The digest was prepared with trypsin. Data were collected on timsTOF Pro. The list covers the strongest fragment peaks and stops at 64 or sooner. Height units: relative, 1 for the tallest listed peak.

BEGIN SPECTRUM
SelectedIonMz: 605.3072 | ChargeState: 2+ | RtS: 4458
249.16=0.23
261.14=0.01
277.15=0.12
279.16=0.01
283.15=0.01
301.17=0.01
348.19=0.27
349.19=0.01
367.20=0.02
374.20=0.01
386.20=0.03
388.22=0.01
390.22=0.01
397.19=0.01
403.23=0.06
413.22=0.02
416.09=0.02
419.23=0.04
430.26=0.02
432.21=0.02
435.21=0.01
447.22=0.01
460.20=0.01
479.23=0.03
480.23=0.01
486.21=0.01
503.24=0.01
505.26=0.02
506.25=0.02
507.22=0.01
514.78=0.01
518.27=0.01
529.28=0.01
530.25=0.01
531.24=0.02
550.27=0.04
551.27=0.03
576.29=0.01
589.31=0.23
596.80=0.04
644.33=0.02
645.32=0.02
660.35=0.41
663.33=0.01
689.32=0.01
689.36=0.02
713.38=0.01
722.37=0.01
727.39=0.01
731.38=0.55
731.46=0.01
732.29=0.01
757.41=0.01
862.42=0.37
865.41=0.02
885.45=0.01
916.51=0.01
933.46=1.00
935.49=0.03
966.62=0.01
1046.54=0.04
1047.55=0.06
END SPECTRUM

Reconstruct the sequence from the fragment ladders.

Precursor (2+) at m/z 605.3072: neutral mass 1208.600 Da.

y ladder, read from the C-terminal end, beginning with water plus a proton (19.018):
y ion 403.23: +384.21 = a stretch that the mass alone does not identify
y ion 589.31: +186.08 = W
y ion 660.35: +71.04 = A
y ion 731.38: +71.03 = A
y ion 862.42: +131.04 = M
y ion 933.46: +71.04 = A
y ion 1046.54: +113.08 = L/I
Gap from the last y ion to MH+: 163.07 = Y

The b ladder begins at 1.007 (a proton) and is read from the N-terminus:
b2 277.15: +276.14 = a gap consistent with L/I + Y
b3 348.19: +71.04 = A
b4 479.23: +131.04 = M
b5 550.27: +71.04 = A

These steps get as far as YLAMAAW[gap 384.21], leaving the gaps open. Mass does not tell L from I, so L stands for either.

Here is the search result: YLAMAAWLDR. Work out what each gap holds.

384.21 Da is LDR, whose residues add up to 384.212.
Whole peptide: calculated 1208.601 Da, measured 1208.600.

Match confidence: 99%
Annotation: 933.46 y(8) | 731.38 y(6) | 660.35 y(5) | 862.42 y(7) | 348.19 b(3) | 589.31 y(4) | 249.16 a(2) | 277.15 b(2) | 403.23 y(3) | 596.80 p-NH3^2+ | 1046.54 y(9) | 550.27 b(5) | 386.20 y(3)-NH3 | 479.23 b(4) | 713.38 y(6)-H2O | 514.78 y(9)-H2O^2+ | 460.20 int(MAAW)